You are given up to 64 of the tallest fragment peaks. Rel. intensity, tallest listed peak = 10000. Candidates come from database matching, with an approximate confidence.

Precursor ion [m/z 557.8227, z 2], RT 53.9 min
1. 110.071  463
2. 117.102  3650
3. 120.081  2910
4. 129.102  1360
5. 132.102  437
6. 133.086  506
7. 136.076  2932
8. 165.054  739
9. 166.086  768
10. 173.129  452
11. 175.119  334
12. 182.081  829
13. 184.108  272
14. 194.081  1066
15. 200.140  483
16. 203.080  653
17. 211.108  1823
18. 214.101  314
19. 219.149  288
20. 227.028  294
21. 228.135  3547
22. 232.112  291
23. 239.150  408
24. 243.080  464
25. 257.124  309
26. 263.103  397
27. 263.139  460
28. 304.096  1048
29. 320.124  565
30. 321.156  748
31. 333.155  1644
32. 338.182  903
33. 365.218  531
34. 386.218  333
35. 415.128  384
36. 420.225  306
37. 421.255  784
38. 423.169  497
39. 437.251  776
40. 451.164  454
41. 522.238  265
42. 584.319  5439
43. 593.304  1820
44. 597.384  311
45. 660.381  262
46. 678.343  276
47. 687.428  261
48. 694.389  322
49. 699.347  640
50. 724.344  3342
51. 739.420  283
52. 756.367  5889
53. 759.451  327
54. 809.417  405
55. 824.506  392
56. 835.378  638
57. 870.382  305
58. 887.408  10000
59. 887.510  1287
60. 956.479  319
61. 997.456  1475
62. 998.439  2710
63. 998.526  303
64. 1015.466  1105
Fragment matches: [(166.086, "y1"), (263.139, "y2"), (660.381, "y5"), (759.451, "y6"), (887.510, "y7"), (228.135, "b2"), (739.420, "b6"), (211.108, "b2-NH3"), (338.182, "b3-H2O"), (437.251, "b4-H2O"), (200.140, "a2"), (120.081, "Imm-F")]
Peptide: VQQVQRLPF [0.99]
Bonds covered: 6 of 8
Protein's organism: Homo sapiens
Measured neutral mass: 1113.631 Da
Another precursor seems to contribute: VQMGDFVRY [z=2] - y1 182.081, y4 584.319, y5 699.347, y6 756.367, y7 887.408, y8 1015.466

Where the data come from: Species: Homo sapiens. Peptides analyzed as is, no protease digest. Recorded on orbitrap.